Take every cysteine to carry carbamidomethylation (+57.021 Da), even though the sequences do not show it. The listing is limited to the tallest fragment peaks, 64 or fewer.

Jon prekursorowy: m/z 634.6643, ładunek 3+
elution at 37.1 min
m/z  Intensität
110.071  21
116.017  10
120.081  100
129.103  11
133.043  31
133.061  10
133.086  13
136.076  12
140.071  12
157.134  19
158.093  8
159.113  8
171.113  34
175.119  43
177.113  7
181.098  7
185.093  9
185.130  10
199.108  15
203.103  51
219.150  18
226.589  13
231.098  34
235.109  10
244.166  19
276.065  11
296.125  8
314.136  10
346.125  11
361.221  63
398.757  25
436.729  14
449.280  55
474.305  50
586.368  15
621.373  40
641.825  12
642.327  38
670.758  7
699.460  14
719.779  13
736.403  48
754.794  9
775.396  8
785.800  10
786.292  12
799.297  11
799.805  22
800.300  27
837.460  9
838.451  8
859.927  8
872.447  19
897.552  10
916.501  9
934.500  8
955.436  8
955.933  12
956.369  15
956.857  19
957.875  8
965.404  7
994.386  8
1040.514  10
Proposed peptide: ALDEHLITHPSDVDALR (prob. 0.90)
Modified residues: none; Precursor error: +3.6 ppm; Cleavages seen: 4 of 16; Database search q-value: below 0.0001; Precursor neutral mass: 1900.971 Da; Order not shown by the fragments: A1-L2, D3-H9, S11-L16
Fragment assignments:
110.071: imm. H
157.134: a2
158.093: y1-NH3
175.119: y1
185.130: b2
436.729: y8++
775.396: y7
872.447: y8

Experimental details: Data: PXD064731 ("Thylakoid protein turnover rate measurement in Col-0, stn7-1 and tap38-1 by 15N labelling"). The sample under study is from Arabidopsis thaliana. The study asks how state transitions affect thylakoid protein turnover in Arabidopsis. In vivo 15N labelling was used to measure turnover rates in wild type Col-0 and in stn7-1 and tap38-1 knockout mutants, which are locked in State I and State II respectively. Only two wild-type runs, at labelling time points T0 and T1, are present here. Experimental condition: strain: Col-0; genotype: wild type; treatment: 15N metabolic labelling. The digest was prepared with trypsin. Recorded with HCD fragmentation (instrument: Orbitrap Exploris 240).